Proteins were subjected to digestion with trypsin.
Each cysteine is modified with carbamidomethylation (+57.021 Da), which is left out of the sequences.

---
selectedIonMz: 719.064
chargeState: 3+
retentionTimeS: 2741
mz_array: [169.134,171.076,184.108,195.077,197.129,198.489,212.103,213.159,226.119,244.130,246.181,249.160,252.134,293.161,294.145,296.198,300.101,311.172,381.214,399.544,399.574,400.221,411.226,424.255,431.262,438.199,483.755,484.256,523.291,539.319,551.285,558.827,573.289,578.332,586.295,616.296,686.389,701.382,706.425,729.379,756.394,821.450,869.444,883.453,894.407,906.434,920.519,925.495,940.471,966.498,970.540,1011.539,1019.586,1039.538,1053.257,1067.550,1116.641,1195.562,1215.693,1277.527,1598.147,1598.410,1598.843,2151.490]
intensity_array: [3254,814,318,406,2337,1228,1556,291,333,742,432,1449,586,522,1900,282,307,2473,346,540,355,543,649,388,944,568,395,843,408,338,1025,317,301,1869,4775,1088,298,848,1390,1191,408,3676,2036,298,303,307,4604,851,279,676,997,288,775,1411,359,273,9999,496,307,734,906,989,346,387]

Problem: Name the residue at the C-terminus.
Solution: K = lysine.

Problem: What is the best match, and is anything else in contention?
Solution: NPVITDKDGVPVVDKFGQVK
Posterior probability: 99%
Competing matches: -

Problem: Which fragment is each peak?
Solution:
1116.641: y(10)
920.519: y(8)
821.450: y(7)
169.134: PV-28 internal
311.172: b(3)
197.129: PV internal
294.145: b(3)-17
578.332: y(5)
212.103: b(2)
1039.538: b(10)
706.425: y(6)
431.262: y(4)
1019.586: y(9)
244.130: DK internal
411.226: y(7)^2+
400.221: KDGV internal
293.161: b(3)-18
246.181: y(2)
195.077: b(2)-17
424.255: b(4)
539.319: PVVDK internal
184.108: a(2)
558.827: y(10)^2+
686.389: PVVDKF internal
883.453: b(8)
213.159: VI internal
296.198: VPV internal
940.471: b(9)

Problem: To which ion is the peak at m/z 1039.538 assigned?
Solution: Peak at m/z 1039.538, assigned b(10): the first 10 residues (NPVITDKDGV), charge 1+.

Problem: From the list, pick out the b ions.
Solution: b2, b3, b4, b8, b9 and b10.

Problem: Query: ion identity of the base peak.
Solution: m/z 1116.641 is identified as y(10), representing the last 10 residues (PVVDKFGQVK), charge 1+.

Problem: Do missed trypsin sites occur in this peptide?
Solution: 2, after K7 and K15.